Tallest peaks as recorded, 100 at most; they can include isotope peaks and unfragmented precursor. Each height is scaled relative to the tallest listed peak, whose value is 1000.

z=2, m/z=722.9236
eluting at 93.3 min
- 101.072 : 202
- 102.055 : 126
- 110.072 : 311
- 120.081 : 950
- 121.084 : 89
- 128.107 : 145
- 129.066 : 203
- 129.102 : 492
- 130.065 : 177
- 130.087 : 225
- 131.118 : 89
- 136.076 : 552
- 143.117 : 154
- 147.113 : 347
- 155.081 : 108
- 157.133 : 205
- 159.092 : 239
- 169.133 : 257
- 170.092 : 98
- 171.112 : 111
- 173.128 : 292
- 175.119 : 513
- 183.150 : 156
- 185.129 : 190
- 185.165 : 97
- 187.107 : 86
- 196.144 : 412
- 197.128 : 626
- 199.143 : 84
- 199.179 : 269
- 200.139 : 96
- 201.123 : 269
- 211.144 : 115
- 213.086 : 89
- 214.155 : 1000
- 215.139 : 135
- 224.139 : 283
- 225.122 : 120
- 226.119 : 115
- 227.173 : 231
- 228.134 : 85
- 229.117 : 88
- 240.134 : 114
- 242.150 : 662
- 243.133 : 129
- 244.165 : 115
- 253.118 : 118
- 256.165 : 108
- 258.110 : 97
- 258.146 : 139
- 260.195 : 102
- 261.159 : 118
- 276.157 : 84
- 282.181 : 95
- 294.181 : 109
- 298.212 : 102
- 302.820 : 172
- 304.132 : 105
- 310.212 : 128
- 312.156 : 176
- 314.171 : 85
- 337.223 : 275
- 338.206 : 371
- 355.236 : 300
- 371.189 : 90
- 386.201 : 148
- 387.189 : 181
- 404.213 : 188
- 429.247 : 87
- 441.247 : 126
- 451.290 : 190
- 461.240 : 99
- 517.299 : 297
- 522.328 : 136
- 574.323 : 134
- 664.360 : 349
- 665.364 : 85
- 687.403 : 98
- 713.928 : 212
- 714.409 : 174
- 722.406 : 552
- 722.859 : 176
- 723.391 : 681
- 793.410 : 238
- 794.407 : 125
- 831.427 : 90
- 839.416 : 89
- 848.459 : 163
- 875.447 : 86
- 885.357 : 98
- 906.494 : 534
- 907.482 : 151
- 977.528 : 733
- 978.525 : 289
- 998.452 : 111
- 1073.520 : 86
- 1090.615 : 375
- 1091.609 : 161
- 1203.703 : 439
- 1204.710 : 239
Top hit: QILLALEFLQEK [99%]
Theoretical neutral mass: 1443.8337 Da | Error: -0.7 ppm | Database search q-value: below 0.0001 | Protein: Tyrosine-protein kinase STYK1 (Styk1, Q6J9G1) | Protein positions: 239-250 | Order taken from the database: Q1-I2
Matched peaks:
a1: 101.07
imm E: 102.06
imm F: 120.08
imm F isotope: 121.08
y1-H2O: 129.10
y1-NH3: 130.09
y1: 147.11
internal-LA-CO: 157.13
internal-LA: 185.13
internal-IL-CO: 199.18
a2: 214.16
internal-LE-CO: 215.14
b2-H2O: 224.14
b2-NH3: 225.12
internal-IL: 227.17
b2: 242.15
internal-LE: 243.13
internal-QE: 258.11
y2-H2O: 258.15
internal-FL: 261.16
y2: 276.16
internal-LLA: 298.21
internal-ALE: 314.17
b3-H2O: 337.22
b3-NH3: 338.21
b3: 355.24
y3-H2O: 386.20
y3-NH3: 387.19
y3: 404.21
b4-NH3: 451.29
internal-ALEF: 461.24
y4: 517.30
b5-NH3: 522.33
y5: 664.36
y5 isotope: 665.36
parent-H2O 2+: 713.93
parent-NH3 2+: 714.41
y6: 793.41
y6 isotope: 794.41
y7: 906.49
y8: 977.53
y8 isotope: 978.53
y9: 1090.62
y10: 1203.70
y10 isotope: 1204.71

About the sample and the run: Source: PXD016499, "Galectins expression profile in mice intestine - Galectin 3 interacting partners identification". Source species: Mus musculus. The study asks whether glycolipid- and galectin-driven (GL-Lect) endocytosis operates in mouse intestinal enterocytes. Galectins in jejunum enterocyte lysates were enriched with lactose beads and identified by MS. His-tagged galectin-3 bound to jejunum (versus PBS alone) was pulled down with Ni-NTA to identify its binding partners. Recorded for this sample: strain: C57BL/6; material: jejunum enterocytes. Protein cleavage by trypsin. Fragmentation method: HCD.